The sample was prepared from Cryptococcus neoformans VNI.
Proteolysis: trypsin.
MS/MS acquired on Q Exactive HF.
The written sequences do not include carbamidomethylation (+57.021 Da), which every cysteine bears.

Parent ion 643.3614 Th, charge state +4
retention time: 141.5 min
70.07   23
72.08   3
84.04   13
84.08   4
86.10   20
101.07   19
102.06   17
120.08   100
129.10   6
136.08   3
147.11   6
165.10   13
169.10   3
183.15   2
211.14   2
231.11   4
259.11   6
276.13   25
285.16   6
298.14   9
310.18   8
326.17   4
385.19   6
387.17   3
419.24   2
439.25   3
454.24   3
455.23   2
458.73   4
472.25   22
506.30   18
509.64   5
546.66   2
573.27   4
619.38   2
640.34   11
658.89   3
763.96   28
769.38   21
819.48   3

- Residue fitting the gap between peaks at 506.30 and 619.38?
  Difference 113.08, in line with leucine or isoleucine (L/I) (residue mass 113.08).

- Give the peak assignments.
  - imm F, 120.08
- y(13)++, 763.96
- internal-FQ, 276.13
- imm P, 70.07
- b(5), 472.25
- b(8), 769.38
- imm L/I, 86.10
- imm Q, 101.07
- y(4), 506.30
- imm E, 102.06
- imm E-H2O, 84.04
- b(7), 640.34
- internal-PAE, 298.14
- y(2), 310.18
- b(6)++, 285.16
- y(1)-H2O, 129.10
- b(8)++, 385.19
- y(1), 147.11
- y(13)+++, 509.64
- internal-PLD, 326.17
- b(9)++, 458.73
- imm K-NH3, 84.08
- internal-PAEFQ, 573.27
- internal-AP, 169.10
- b(5)-H2O, 454.24
- internal-PLDL, 439.25
- imm V, 72.08
- y(14)-NH3++, 819.48
- imm Y, 136.08
- y(11)++, 658.89
- internal-PL-CO, 183.15
- internal-PL, 211.14
- y(5), 619.38
- b(5)-NH3, 455.23

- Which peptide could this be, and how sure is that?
  1) KANSAPAEFQPLDLLDKLIPVYK (0.99)

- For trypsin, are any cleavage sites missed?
  Yes: after K1 and K17 (2 in all).